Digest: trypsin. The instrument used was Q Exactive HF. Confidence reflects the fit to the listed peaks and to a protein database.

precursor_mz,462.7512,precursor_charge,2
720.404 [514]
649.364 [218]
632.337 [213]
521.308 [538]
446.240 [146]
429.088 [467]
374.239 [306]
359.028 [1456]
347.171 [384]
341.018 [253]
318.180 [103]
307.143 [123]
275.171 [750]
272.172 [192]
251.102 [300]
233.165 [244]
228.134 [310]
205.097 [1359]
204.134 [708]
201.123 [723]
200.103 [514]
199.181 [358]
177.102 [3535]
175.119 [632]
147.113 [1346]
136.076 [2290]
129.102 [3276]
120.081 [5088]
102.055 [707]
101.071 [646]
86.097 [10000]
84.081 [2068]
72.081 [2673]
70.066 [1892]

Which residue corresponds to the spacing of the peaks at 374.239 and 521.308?
With a residue mass of 147.068, phenylalanine (F) matches the gap of 147.069.

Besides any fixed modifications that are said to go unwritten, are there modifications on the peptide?
Modifications to report: none.

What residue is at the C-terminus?
Lysine (K).

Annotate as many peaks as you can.
147.113 y1; 204.134 y2; 275.171 y3; 374.239 y4; 521.308 y5; 649.364 y6; 720.404 y7; 205.097 b2; 129.102 y1-H2O; 632.337 y6-NH3; 177.102 a2; 228.134 int. VAG; 318.180 int. FVA; 347.171 int. FAQ; 446.240 int. AQFV; 72.081 imm V; 84.081 imm K-NH3; 101.071 imm Q; 120.081 imm F

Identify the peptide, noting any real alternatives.
GFAQFVAGK
Assignment confidence: 99%
Other possibilities: -